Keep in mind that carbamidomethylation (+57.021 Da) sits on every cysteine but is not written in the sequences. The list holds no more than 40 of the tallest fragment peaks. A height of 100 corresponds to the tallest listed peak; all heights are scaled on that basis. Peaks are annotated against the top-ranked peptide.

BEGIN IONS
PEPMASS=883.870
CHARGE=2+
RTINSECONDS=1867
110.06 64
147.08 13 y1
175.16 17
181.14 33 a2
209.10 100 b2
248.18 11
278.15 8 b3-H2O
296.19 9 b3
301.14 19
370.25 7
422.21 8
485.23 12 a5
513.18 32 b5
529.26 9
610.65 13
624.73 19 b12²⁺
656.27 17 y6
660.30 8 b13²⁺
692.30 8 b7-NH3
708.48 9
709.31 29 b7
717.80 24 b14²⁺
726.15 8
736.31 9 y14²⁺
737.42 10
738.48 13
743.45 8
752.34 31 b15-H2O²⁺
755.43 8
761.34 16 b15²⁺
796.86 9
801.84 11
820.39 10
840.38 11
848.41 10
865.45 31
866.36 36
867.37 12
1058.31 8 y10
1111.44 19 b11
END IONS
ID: HASGCPVCGGQHADSVQ
How sure: confident
Intensity explained: 54%
Cleavages seen: 10 of 16
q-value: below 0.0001
Precursor neutral mass: 1765.725 Da
Order not shown by the fragments: H1-A2, G4-C5, P6-V7, C8-Q11

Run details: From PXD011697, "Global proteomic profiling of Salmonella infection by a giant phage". Organism(s): Salmonella phage SPN3US. Sample details: material: cells; medium: M9CA medium with glucose. Cleavage enzyme: trypsin. MS instrument: Orbitrap Fusion Lumos. Fragments were measured at unit resolution, so match them within 0.5 m/z.